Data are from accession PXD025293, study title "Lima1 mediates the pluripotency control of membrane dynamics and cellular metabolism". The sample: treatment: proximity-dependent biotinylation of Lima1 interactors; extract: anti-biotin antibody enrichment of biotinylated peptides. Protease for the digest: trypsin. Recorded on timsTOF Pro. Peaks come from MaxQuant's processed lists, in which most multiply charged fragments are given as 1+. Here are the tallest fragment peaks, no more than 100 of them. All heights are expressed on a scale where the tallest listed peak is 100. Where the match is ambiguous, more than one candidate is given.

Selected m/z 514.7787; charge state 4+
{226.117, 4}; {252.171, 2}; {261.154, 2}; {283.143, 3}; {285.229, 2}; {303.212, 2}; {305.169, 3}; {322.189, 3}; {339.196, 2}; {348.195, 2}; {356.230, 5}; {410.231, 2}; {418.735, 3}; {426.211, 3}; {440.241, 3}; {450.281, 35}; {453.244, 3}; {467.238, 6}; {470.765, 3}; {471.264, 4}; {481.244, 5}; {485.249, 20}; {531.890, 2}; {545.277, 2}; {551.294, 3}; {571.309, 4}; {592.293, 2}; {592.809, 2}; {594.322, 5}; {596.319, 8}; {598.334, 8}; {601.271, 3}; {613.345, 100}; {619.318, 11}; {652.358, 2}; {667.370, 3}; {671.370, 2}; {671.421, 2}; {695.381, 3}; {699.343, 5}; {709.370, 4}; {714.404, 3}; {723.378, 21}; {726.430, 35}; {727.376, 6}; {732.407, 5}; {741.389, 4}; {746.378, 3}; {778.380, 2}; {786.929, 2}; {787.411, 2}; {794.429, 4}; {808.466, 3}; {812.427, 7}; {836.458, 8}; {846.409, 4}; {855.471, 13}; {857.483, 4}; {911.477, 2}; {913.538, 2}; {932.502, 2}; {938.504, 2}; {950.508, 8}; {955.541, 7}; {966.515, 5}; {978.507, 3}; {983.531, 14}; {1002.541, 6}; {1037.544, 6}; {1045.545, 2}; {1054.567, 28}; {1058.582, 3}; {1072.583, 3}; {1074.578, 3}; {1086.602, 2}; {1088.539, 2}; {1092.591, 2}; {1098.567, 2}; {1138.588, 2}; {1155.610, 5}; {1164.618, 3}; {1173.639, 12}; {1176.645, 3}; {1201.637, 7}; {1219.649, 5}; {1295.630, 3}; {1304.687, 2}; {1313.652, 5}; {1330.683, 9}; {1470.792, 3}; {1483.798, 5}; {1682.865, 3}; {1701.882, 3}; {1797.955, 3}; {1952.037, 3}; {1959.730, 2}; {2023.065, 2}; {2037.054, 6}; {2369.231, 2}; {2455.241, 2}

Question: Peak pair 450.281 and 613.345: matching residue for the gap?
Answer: Here the gap is 163.064, a match for tyrosine (Y) with its residue mass of 163.063.

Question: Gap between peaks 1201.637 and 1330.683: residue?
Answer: The gap comes to 129.046. The residue that fits is glutamate (E), residue mass 129.043.

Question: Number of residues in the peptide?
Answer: Number of residues: 16.

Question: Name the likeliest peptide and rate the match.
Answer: NKIETHLFAFEIYFRK (confidence 99%)

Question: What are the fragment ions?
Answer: 226.117 [b2-NH3], 303.212 [y2], 356.230 [b3], 418.735 [b7 2+], 450.281 [y3], 467.238 [internal YFR], 481.244 [internal IETH], 592.809 [b10-NH3 2+], 596.319 [y4-NH3], 613.345 [y4], 667.370 [y10 2+], 695.381 [a6], 723.378 [b6], 726.430 [y5], 808.466 [a7], 836.458 [b7], 855.471 [y6], 955.541 [a8], 983.531 [b8], 1002.541 [y7], 1037.544 [b9-NH3], 1054.567 [b9], 1173.639 [a10], 1201.637 [b10], 1313.652 [b11-NH3], 1330.683 [b11], 1470.792 [y11], 1682.865 [y13-H2O]

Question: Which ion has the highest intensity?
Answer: The peak at m/z 613.345 is assigned to y4, which represents the last 4 residues (YFRK), charge 1+.

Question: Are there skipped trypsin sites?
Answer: 2, after K2 and R15.

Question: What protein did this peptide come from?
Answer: N-alpha-acetyltransferase 15, NatA auxiliary subunit (Naa15, Q80UM3), residues 670 to 685.